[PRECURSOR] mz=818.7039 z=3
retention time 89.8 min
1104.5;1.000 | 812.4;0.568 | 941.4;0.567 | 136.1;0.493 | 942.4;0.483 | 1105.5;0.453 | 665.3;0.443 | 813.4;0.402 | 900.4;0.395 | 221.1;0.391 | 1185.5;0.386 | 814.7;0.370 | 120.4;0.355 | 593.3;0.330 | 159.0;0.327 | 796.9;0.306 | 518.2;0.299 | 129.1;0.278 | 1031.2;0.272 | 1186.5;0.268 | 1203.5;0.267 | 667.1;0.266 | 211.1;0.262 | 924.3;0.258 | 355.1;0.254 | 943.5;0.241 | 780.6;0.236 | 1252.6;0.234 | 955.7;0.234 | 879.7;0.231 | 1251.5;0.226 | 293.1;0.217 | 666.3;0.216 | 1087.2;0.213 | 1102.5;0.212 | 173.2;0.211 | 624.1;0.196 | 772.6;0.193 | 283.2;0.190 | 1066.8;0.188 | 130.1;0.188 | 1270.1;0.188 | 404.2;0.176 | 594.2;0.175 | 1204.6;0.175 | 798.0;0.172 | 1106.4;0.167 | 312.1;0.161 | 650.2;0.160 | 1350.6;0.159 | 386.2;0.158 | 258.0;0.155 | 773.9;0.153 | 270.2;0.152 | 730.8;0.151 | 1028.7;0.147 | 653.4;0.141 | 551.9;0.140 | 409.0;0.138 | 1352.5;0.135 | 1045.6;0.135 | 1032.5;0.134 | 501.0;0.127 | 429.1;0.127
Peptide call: SASFKESYMATFYEFFNEQK
Estimated confidence: secure
Theoretical neutral mass: 2453.0886 Da
Precursor error: +0.5 ppm
Ion assignments: 129.1 (y1-H2O), 136.1 (imm Y), 159.0 (b2), 386.2 (y3-H2O), 404.2 (y3), 518.2 (y4), 551.9 (b10++), 593.3 (b11-H2O++), 650.2 (b6), 665.3 (y5), 666.3 (y5 iso1), 812.4 (y6), 900.4 (b8), 941.4 (y7), 1102.5 (b10), 1104.5 (y8), 1105.5 (y8 iso1), 1185.5 (b11-H2O), 1186.5 (b11-H2O iso1), 1203.5 (b11), 1204.6 (b11 iso1), 1251.5 (y9), 1350.6 (b12), 1352.5 (y10)

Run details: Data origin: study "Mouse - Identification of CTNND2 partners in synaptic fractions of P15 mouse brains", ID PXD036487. Sample origin: Mus musculus. Recorded for this sample: strain: Swiss; material: brain synaptic membrane fraction; time: postnatal day 15. Proteins were subjected to digestion with trypsin. Mass spectrometer Orbitrap Fusion, fragmentation HCD. Expect fragment mass errors of up to 0.5 m/z.